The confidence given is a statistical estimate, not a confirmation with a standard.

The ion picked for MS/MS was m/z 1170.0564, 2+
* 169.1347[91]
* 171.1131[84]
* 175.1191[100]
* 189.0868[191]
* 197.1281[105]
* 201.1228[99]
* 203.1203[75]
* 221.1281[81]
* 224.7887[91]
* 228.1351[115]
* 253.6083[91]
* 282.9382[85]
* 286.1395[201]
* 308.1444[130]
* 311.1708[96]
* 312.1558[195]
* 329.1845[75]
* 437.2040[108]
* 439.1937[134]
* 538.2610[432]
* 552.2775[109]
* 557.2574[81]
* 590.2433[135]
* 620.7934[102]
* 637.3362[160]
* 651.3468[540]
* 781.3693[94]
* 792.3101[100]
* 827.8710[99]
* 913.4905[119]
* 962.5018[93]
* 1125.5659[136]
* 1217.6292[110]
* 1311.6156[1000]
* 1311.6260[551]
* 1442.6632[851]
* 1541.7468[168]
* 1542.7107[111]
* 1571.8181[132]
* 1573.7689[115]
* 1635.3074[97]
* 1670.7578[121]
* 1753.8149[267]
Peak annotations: 1442.6632 -> b13; 1311.6260 -> b12; 651.3468 -> b6; 538.2610 -> b5; 1753.8149 -> b16-H2O; 312.1558 -> int(PVD); 189.0868 -> y2-H2O; 1541.7468 -> b14; 1125.5659 -> b10; 590.2433 -> int(PVDYD); 439.1937 -> b4; 308.1444 -> y3; 1670.7578 -> b15; 437.2040 -> y4-H2O; 197.1281 -> int(PV); 620.7934 -> b11++; 962.5018 -> b9; 169.1347 -> int(PV-CO)
Plausible peptides: {"VSDHVLPVDYDAMVETLFTST": "secure, 99%"}
Explained intensity: 55% | Bond coverage: 11 of 20 | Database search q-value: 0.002 | Organism: Nematostella vectensis | Termini: one end was not made by the enzyme

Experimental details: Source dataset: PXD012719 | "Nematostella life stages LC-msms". Sample origin: Nematostella vectensis. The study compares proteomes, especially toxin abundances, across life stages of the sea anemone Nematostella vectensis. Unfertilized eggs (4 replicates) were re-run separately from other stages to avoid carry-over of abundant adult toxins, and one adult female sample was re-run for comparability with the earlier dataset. Proteins were cut into peptides with trypsin. The experiment used Q Exactive as its mass spectrometer. Peaks come from MaxQuant's processed lists, in which most multiply charged fragments are given as 1+.